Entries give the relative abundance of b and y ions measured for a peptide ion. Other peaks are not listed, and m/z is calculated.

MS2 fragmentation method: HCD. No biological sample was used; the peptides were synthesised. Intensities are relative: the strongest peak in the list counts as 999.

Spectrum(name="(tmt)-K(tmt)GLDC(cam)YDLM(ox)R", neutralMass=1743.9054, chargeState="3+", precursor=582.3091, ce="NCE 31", masses=[655.844,436.784,712.386,435.238,175.119,873.359,379.270,516.799,785.904,294.218,598.331,322.728,988.386,1158.492], heights=[999,549,200,190,160,90,70,70,70,40,40,20,20,10], annotation=["b7++","b4++","b8++","y3","y1","y6","b3++","b5++","b9++","b1++","b6++","b2++","y7","y9"])

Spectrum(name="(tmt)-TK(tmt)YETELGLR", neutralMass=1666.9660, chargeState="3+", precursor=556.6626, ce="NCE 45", masses=[175.119,605.840,458.309,490.794,541.318,688.399,980.505,331.218,344.742,345.224,690.892,817.441,426.273,587.351,662.382,288.203,669.385,747.434,1210.672,1081.629], heights=[999,559,430,360,250,240,160,110,110,110,100,100,90,90,60,50,50,50,30,20], annotation=["y1","b6++","y4","b4++","b5++","y6","y8","b1","b2++","y3","b8++","y7","b3++","y5","b7++","y2","y9++","b9++","b6","b5"])

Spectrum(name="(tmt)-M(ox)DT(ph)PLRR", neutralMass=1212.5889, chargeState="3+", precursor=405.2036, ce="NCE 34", masses=[271.182,175.119,492.233,444.304,166.114,222.656,331.220,377.206,541.357], heights=[999,220,70,40,30,20,20,20,10], annotation=["y4++","y1","b2","y3","y2++","y3++","y2","b1","y4"])

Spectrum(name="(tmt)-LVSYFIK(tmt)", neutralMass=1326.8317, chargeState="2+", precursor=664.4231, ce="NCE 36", masses=[343.254,376.276,886.524,985.592,442.323,839.486,636.428,489.360,529.355,692.418,799.492,952.570], heights=[999,749,739,669,629,500,470,420,390,380,300,260], annotation=["b1","y1","y5","y6","b2","b5","y3","y2","b3","b4","y4","b6"])

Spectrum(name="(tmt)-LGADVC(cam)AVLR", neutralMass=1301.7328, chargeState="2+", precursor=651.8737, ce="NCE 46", masses=[175.119,586.340,685.408,717.408,845.439,288.203,343.254,400.276,916.476,471.313,458.309,387.271,960.493,832.435,359.207,618.339], heights=[999,999,340,330,250,170,170,130,130,110,100,70,70,50,40,30], annotation=["y1","b4","b5","y6","b6","y2","b1","b2","b7","b3","y4","y3","y9","y7","y6++","y5"])

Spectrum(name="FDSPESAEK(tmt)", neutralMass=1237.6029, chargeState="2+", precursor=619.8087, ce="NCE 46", masses=[376.276,663.387,505.318,263.103,576.355,792.430,889.483,350.135], heights=[999,999,679,539,490,410,100,50], annotation=["y1","y4","y2","b2","y3","y5","y6","b3"])

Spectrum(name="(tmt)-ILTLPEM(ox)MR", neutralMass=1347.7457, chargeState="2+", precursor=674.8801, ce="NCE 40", masses=[343.254,670.470,557.386,175.119,456.338,896.565,306.159,453.195,679.290,1006.506,893.422,1043.601,767.523,792.374,1174.641,582.237], heights=[999,869,749,649,559,230,210,60,60,60,40,30,20,20,20,10], annotation=["b1","b4","b3","y1","b2","b6","y2","y3","y5","y8","y7","b7","b5","y6","b8","y4"])

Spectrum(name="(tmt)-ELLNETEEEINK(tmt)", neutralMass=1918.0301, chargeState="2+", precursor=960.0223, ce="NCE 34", masses=[359.213,472.297,585.381,376.276,490.319,1316.642,603.403,828.466,1334.664,699.424,732.445,861.488,1091.578,929.514,990.531,1058.557,1187.599,1220.621,1429.726,1447.748,1560.832], heights=[999,888,777,666,666,555,444,444,444,333,333,333,333,222,222,222,222,222,222,222,222], annotation=["b1","b2","b3","y1","y2","b9","y3","b5","y9","b4","y4","y5","y7","b6","y6","b7","b8","y8","b10","y10","y11"])

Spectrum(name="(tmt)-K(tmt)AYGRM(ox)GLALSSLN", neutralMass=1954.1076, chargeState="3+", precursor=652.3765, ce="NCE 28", masses=[855.492,133.061,912.034,811.976,246.145,768.460,711.918,294.218,333.177,411.268,676.400,420.209,329.736,517.829,533.293,591.347], heights=[999,914,489,340,330,266,202,64,53,53,53,43,32,32,32,32], annotation=["b12++","y1","b13++","b11++","y2","b10++","b9++","b1++","y3","b3++","b8++","y4","b2++","b5++","y5","b6++"])

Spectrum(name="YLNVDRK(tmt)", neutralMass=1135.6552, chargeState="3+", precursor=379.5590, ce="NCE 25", masses=[430.761,487.303,376.276,266.692,373.740,277.155,324.206], heights=[999,649,100,60,60,40,20], annotation=["y5++","y6++","y1","y2++","y4++","b2","y3++"])

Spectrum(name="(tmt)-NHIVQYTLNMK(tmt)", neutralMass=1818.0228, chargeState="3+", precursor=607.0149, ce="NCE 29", masses=[411.245,621.359,734.443,693.424,481.272,376.276,507.316,835.491,492.777,347.216,543.301,594.356,297.682,998.554,821.483,656.864,599.843,984.546,1126.613,241.140,722.384,344.213,563.810,1085.594,367.725], heights=[999,869,420,410,400,390,380,340,310,290,290,270,240,180,140,90,70,70,50,40,40,30,30,30,20], annotation=["b5++","y3","y4","b4","b2","y1","y2","y5","b6++","b4++","b7++","b3","b3++","y6","b5","b9++","b8++","b6","y7","b2++","b10++","b1","y7++","b7","y4++"])

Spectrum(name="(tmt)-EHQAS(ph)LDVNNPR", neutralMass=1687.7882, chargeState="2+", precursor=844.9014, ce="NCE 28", masses=[599.326,359.213,272.172,496.272,827.437,624.330,695.367,175.119,714.353,386.215,500.258,1303.588,545.742], heights=[999,529,400,330,320,310,220,180,140,130,130,90,70], annotation=["y5","b1","y2","b2","y7","b3","b4","y1","y6","y3","y4","b9","b7++"])

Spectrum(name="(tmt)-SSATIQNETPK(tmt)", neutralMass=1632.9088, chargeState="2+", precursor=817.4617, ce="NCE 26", masses=[817.462,473.328,1161.595,574.376,1060.547,689.403,945.520,576.319,475.271,1058.604,376.276,1159.652,317.202,931.505,1317.721,703.419,404.234], heights=[999,20,12,7,7,6,6,3,3,3,2,2,2,2,2,2,2], annotation=["y5","y2","b9","y3","b8","b5","y6","b4","b3","y7","y1","y8","b1","b7","y10","y4","b2"])

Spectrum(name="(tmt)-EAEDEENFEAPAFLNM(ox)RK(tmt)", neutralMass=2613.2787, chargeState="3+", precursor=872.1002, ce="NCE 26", masses=[646.871,674.319,611.352,359.213,932.405,970.991,559.292,803.362,841.948,1046.448,1221.698,1322.559], heights=[999,799,599,400,400,400,200,200,200,200,200,200], annotation=["y9++","b4","y8++","b1","b6","y14++","b3","b5","y12++","b7","y8","b9"])